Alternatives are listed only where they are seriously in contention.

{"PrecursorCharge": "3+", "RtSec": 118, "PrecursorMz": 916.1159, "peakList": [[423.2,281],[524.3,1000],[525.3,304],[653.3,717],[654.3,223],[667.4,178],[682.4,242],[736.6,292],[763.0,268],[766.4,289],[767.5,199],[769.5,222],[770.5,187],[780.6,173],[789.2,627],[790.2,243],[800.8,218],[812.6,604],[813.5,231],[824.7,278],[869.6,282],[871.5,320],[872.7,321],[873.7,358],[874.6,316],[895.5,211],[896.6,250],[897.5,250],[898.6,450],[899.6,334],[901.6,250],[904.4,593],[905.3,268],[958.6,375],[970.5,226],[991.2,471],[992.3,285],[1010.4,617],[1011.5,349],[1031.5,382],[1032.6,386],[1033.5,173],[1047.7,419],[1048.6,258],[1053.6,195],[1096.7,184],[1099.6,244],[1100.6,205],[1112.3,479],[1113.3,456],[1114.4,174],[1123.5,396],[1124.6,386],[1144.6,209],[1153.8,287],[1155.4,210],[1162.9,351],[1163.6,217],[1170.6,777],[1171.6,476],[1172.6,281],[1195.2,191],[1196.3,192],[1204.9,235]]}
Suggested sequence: [Acetyl]-AHYVLMNVEAPQEVIDELETTFR (50%)
Assigned peaks:
524.3  y4
1170.6  b10
653.3  y5
789.2  y13++
1010.4  y8
812.6  b14++
1112.3  b19++
1171.6  b10 13C
991.2  b17++
1047.7  b18++
1123.5  y9
1162.9  b20++
1011.5  y8 13C
871.5  b7
525.3  y4 13C
766.4  y6
423.2  y3
824.7  y14++
763.0  b13++
1099.6  b9
970.5  b8
654.3  y5 13C
895.5  y7
1100.6  b9 13C

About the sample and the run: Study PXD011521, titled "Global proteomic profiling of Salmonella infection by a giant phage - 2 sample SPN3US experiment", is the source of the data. The digesting enzyme was trypsin. For these measurements the instrument was LTQ Orbitrap Velos. Fragment tolerance: 0.5 m/z.